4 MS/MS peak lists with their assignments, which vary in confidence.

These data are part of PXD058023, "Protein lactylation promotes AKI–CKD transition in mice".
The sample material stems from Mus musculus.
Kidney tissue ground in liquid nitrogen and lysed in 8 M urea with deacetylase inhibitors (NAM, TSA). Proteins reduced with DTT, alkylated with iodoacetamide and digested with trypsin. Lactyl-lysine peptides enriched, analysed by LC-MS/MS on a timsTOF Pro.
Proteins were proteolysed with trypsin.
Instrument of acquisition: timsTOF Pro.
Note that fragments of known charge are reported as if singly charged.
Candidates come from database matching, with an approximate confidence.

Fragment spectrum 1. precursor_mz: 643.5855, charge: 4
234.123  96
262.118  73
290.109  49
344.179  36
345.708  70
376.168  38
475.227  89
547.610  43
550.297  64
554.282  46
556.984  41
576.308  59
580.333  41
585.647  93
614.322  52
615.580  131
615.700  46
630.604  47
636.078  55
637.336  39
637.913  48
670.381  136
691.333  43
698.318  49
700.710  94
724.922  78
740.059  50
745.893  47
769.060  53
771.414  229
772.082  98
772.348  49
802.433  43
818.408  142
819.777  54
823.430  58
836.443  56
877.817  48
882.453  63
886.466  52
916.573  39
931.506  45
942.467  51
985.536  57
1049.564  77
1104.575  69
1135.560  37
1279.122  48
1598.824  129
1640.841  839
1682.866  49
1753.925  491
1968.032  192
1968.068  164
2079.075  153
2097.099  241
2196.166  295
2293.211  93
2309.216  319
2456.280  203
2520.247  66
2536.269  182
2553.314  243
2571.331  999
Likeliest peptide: unassigned

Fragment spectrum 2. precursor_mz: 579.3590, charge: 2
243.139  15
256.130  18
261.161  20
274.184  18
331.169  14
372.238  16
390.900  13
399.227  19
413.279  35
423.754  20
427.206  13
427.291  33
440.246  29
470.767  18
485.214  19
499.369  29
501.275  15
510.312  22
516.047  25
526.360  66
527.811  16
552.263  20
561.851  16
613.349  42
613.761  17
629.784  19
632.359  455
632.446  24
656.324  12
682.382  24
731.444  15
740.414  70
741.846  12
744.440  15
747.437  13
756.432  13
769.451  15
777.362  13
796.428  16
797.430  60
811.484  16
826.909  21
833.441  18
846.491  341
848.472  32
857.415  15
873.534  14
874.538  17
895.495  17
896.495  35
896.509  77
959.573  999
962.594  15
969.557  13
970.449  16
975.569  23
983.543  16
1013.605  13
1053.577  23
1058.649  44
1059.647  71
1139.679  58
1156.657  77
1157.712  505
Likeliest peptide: VVLK[hydroxyisobutyryl]GDISLK (0.90)
Precursor error: -2.8 ppm
Peak assignments:
243.139  15 = n/a
256.130  18 = n/a
261.161  20 = n/a
274.184  18 = n/a
331.169  14 = n/a
372.238  16 = n/a
390.900  13 = n/a
399.227  19 = n/a
413.279  35 = n/a
423.754  20 = y(7)++
427.206  13 = n/a
427.291  33 = internal-VLK[hydroxyisobutyryl]
440.246  29 = n/a
470.767  18 = n/a
485.214  19 = n/a
499.369  29 = n/a
501.275  15 = n/a
510.312  22 = n/a
516.047  25 = n/a
526.360  66 = b(4)
527.811  16 = n/a
552.263  20 = n/a
561.851  16 = n/a
613.349  42 = n/a
613.761  17 = n/a
629.784  19 = n/a
632.359  455 = y(6)
632.446  24 = n/a
656.324  12 = n/a
682.382  24 = n/a
731.444  15 = n/a
740.414  70 = n/a
741.846  12 = n/a
744.440  15 = n/a
747.437  13 = n/a
756.432  13 = n/a
769.451  15 = n/a
777.362  13 = n/a
796.428  16 = n/a
797.430  60 = n/a
811.484  16 = b(7)
826.909  21 = n/a
833.441  18 = n/a
846.491  341 = y(7)
848.472  32 = n/a
857.415  15 = n/a
873.534  14 = n/a
874.538  17 = n/a
895.495  17 = n/a
896.495  35 = n/a
896.509  77 = n/a
959.573  999 = y(8)
962.594  15 = n/a
969.557  13 = n/a
970.449  16 = n/a
975.569  23 = n/a
983.543  16 = n/a
1013.605  13 = n/a
1053.577  23 = n/a
1058.649  44 = y(9)
1059.647  71 = n/a
1139.679  58 = n/a
1156.657  77 = n/a
1157.712  505 = parent

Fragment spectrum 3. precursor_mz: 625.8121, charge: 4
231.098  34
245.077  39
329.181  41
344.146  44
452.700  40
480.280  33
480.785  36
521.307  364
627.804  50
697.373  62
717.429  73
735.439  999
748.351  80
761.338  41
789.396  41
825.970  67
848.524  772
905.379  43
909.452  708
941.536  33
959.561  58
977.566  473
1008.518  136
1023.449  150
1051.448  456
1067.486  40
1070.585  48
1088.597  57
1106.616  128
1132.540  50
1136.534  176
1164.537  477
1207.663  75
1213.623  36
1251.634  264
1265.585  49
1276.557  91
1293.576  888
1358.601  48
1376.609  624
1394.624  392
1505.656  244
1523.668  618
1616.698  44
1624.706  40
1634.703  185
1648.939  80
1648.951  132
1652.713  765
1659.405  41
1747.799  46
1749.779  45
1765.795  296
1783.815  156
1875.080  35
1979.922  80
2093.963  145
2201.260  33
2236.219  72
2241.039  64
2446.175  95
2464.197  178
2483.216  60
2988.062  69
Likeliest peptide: KYDTDHSGFIETEELK[hydroxyisobutyryl]NFLK (0.90)
Precursor error: +0.9 ppm
Peak assignments:
231.098  34 = internal-ET
245.077  39 = n/a
329.181  41 = internal-K[hydroxyisobutyryl]N
344.146  44 = n/a
452.700  40 = n/a
480.280  33 = y(7)-H2O++
480.785  36 = y(7)-H2O++ isotope
521.307  364 = y(4)
627.804  50 = n/a
697.373  62 = n/a
717.429  73 = n/a
735.439  999 = y(5)
748.351  80 = n/a
761.338  41 = n/a
789.396  41 = n/a
825.970  67 = n/a
848.524  772 = y(6)
905.379  43 = n/a
909.452  708 = n/a
941.536  33 = n/a
959.561  58 = y(7)-H2O
977.566  473 = y(7)
1008.518  136 = n/a
1023.449  150 = a(9)
1051.448  456 = b(9)
1067.486  40 = n/a
1070.585  48 = n/a
1088.597  57 = y(8)-H2O
1106.616  128 = y(8)
1132.540  50 = n/a
1136.534  176 = a(10)
1164.537  477 = b(10)
1207.663  75 = y(9)
1213.623  36 = n/a
1251.634  264 = n/a
1265.585  49 = a(11)
1276.557  91 = b(11)-NH3
1293.576  888 = b(11)
1358.601  48 = n/a
1376.609  624 = b(12)-H2O
1394.624  392 = b(12)
1505.656  244 = b(13)-H2O
1523.668  618 = b(13)
1616.698  44 = n/a
1624.706  40 = a(14)
1634.703  185 = b(14)-H2O
1648.939  80 = n/a
1648.951  132 = n/a
1652.713  765 = b(14)
1659.405  41 = n/a
1747.799  46 = b(15)-H2O
1749.779  45 = n/a
1765.795  296 = b(15)
1783.815  156 = n/a
1875.080  35 = n/a
1979.922  80 = b(16)
2093.963  145 = b(17)
2201.260  33 = n/a
2236.219  72 = n/a
2241.039  64 = b(18)
2446.175  95 = n/a
2464.197  178 = n/a
2483.216  60 = n/a
2988.062  69 = n/a

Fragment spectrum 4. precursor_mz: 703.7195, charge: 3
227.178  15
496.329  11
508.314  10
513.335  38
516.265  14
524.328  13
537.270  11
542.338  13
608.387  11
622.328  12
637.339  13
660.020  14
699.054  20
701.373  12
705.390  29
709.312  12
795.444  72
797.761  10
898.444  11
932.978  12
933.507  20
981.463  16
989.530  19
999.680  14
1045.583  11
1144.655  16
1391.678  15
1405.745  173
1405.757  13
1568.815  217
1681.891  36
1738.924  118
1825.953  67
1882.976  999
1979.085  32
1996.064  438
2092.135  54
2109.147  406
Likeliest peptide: ILGSGIYSSSVLHGMVFK[hydroxyisobutyryl]K (0.90)
Precursor error: +1.3 ppm
Peak assignments:
227.178  15 = b(2)
496.329  11 = n/a
508.314  10 = y(3)
513.335  38 = n/a
516.265  14 = n/a
524.328  13 = n/a
537.270  11 = n/a
542.338  13 = n/a
608.387  11 = n/a
622.328  12 = n/a
637.339  13 = n/a
660.020  14 = n/a
699.054  20 = n/a
701.373  12 = n/a
705.390  29 = n/a
709.312  12 = n/a
795.444  72 = y(6)
797.761  10 = n/a
898.444  11 = n/a
932.978  12 = y(17)-H2O++
933.507  20 = n/a
981.463  16 = n/a
989.530  19 = y(18)-H2O++
999.680  14 = n/a
1045.583  11 = y(8)
1144.655  16 = y(9)
1391.678  15 = n/a
1405.745  173 = y(12)
1405.757  13 = n/a
1568.815  217 = y(13)
1681.891  36 = y(14)
1738.924  118 = y(15)
1825.953  67 = y(16)
1882.976  999 = y(17)
1979.085  32 = n/a
1996.064  438 = y(18)
2092.135  54 = n/a
2109.147  406 = parent